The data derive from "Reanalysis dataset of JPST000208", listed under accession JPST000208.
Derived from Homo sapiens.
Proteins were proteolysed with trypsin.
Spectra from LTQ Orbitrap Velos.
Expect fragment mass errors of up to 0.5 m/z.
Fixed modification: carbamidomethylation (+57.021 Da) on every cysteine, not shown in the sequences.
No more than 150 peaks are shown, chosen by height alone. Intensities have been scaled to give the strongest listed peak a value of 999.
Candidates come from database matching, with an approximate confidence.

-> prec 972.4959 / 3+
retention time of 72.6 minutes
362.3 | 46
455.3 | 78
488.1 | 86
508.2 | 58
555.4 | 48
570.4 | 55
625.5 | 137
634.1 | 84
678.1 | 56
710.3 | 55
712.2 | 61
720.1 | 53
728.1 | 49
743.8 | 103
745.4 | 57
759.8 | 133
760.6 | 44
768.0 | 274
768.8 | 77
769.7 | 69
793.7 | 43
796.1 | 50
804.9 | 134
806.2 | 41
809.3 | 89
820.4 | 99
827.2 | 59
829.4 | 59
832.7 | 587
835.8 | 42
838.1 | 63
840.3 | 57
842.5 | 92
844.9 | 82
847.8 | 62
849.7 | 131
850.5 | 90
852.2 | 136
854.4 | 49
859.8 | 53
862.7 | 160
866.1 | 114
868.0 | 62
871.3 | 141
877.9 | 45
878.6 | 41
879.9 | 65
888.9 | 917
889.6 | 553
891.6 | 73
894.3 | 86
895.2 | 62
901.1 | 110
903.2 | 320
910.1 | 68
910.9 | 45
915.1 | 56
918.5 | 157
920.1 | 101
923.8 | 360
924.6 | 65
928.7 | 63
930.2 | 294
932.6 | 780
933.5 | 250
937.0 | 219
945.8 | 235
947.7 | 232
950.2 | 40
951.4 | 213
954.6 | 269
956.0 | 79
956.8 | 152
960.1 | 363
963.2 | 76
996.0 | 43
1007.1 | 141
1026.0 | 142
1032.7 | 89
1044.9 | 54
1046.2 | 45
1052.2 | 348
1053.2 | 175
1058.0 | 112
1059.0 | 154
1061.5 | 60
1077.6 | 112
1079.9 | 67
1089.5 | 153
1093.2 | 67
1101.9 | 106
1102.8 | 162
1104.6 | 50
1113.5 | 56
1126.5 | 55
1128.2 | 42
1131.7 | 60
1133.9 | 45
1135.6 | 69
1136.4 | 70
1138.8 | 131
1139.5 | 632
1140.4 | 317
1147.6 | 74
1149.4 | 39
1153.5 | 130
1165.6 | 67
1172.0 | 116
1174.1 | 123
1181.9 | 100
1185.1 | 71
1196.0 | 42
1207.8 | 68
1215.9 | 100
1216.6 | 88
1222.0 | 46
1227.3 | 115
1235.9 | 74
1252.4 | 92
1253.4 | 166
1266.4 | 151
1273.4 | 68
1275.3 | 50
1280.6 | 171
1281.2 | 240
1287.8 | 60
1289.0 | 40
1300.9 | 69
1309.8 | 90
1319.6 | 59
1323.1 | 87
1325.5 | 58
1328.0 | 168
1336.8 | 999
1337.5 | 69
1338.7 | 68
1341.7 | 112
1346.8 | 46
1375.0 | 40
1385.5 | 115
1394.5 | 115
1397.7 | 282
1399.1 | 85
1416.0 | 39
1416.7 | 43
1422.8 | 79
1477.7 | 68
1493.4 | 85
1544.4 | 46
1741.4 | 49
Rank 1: KIGRDQELYFFHELSPGSCFFLPK
Probability correct: 99%
Mods: only the fixed ones
Molecular formula: C137H199N33O36S
Matched intensity: 31%
Backbone bonds with an ion: 10 of 23
Species: Homo sapiens
Stretches of unproven order: I2-R4, D5-F11, P16-F20, P23-K24
Peak labels: b4 at 455.3; y13++ at 759.8; b12++ at 768.0; b20+++ at 804.9; b7-H2O at 809.3; b13++ at 832.7; b14++ at 888.9; b15++ at 932.6; y9 at 1052.2; y10 at 1139.5; y10 13C at 1140.4; y11 at 1252.4; b21++ at 1280.6; b22++ at 1336.8; y23++ at 1394.5; b11 at 1397.7